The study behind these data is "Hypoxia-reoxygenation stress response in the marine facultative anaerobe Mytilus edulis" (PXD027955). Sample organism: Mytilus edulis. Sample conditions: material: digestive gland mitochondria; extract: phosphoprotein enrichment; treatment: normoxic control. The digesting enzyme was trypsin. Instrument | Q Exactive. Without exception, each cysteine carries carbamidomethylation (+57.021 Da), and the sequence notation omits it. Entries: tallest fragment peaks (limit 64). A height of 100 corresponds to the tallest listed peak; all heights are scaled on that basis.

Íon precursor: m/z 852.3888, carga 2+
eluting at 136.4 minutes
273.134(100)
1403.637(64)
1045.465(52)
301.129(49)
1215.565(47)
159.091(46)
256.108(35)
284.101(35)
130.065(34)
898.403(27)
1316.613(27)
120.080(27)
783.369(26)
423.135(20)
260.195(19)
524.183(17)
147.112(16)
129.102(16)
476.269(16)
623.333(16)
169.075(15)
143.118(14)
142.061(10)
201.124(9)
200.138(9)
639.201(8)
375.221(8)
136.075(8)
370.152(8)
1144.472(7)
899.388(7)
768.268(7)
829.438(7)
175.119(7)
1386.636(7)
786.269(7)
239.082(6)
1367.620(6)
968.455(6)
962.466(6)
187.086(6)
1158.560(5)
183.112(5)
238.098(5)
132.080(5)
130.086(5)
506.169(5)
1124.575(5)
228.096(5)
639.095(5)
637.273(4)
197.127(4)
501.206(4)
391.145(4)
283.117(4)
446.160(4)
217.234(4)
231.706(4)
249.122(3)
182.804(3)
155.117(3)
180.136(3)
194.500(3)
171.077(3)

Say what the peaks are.
273.13 a2; 1403.64 y12; 1045.47 y8; 301.13 b2; 1215.57 y10; 159.09 imm. W; 284.10 b2-NH3; 898.40 y7; 1316.61 y11; 120.08 imm. F; 783.37 y6; 260.20 y2; 524.18 internal DCFT; 147.11 y1; 129.10 y1-H2O; 476.27 y4; 623.33 y5; 375.22 y3; 370.15 b3-H2O; 1386.64 y12-NH3; 1158.56 y9; 130.09 y1-NH3; 283.12 b2-H2O; 249.12 internal FT

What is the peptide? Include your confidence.
1. NWSTGIFDCFTDIK, 99%

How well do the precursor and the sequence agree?
Error -1.8 ppm vs. calculated m/z 852.3903.

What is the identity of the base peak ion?
m/z 273.134 is assigned as a2, that is, the first 2 residues (NW), charge 1+, minus CO.

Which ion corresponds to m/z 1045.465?
m/z 1045.465 is due to y8, that is, the last 8 residues (FDCFTDIK), charge 1+.

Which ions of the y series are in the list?
y1, y2, y3, y4, y5, y6, y7, y8, y9, y10, y11 and y12.